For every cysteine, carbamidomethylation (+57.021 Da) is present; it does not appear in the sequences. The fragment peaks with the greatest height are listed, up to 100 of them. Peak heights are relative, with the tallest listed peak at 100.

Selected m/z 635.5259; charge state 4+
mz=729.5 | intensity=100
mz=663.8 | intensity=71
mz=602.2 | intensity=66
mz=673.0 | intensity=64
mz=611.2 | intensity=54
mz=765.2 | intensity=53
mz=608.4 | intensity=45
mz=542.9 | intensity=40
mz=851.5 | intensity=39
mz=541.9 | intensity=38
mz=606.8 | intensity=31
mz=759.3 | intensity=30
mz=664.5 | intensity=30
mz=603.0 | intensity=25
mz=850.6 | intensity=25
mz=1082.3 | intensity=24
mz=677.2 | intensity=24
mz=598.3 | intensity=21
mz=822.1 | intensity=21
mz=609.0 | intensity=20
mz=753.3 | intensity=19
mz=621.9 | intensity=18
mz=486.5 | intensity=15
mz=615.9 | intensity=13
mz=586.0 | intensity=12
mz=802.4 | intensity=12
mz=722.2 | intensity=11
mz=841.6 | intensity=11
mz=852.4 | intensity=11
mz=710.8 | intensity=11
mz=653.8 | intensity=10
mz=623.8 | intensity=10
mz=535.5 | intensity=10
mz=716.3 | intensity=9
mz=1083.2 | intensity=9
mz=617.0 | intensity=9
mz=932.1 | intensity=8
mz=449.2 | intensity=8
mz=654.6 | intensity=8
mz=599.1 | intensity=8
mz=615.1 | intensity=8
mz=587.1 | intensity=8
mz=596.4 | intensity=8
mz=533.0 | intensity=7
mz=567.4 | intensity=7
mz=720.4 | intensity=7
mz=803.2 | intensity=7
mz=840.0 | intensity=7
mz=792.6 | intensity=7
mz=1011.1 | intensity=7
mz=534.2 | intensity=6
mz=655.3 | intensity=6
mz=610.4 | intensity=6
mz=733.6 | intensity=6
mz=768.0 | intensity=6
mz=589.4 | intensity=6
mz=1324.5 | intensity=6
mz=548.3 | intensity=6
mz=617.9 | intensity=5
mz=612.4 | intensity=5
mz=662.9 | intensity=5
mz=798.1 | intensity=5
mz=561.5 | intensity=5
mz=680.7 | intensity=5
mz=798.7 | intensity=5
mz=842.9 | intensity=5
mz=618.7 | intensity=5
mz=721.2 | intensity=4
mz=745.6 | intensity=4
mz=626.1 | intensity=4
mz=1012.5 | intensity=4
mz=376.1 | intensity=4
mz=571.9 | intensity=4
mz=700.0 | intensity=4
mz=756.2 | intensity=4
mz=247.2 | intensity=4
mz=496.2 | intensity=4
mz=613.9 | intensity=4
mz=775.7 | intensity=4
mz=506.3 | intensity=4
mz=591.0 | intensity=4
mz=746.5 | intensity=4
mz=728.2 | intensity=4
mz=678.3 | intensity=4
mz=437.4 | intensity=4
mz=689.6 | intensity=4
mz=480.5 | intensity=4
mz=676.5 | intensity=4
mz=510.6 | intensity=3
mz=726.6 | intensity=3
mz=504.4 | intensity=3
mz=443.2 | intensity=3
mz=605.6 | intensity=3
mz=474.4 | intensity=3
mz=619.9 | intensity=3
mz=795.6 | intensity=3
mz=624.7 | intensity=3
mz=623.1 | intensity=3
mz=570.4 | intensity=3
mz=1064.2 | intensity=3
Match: FVEDGEYGNALEMGKNS(ph)NQAGTK (fairly high, 90%); alternatively FVEDGEYGNALEMGKNSNQAGT(ph)K (very low, 5%)
The site of the modification is ambiguous.
Error: +0.4 ppm
Share of listed intensity explained: 49%
Bond coverage: 9 of 22
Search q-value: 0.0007
From protein: Sugar transport protein 1 (STP1, P23586)
Species: Arabidopsis thaliana
Stretches of unproven order: F1-V2, D4-E6, N9-A10, G14-K23
Peak annotations for the first candidate: 247.2 = b2; 449.2 = y12+++ or b8++; 541.9 = b10++; 542.9 = y10++; 598.3 = b11++; 608.4 = y11++; 611.2 = p-H3PO4++++; 621.9 = y17+++; 623.8 = y12-H3PO4++; 653.8 = b12-H2O++; 663.8 = y12-H2O++; 673.0 = y12++; 677.2 = b6; 678.3 = b6 13C; 722.2 = y20+++; 729.5 = y13++; 765.2 = y14++ or y21+++; 822.1 = y15++; 841.6 = y16-H2O++; 850.6 = y16++; 932.1 = y17++; 1324.5 = b12

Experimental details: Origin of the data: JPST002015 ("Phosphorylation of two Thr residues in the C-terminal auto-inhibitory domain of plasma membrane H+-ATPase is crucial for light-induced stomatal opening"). The sample was taken from Arabidopsis thaliana. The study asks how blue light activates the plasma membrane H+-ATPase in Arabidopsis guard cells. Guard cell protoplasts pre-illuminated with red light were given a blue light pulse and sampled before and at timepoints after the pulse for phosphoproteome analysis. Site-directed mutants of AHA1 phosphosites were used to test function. Sample conditions: material: guard cell protoplasts; extract: phosphopeptides (HAMMOC enrichment). The proteins were cleaved with trypsin. Data acquired on LTQ Orbitrap. Expect fragment mass errors of up to 0.5 m/z.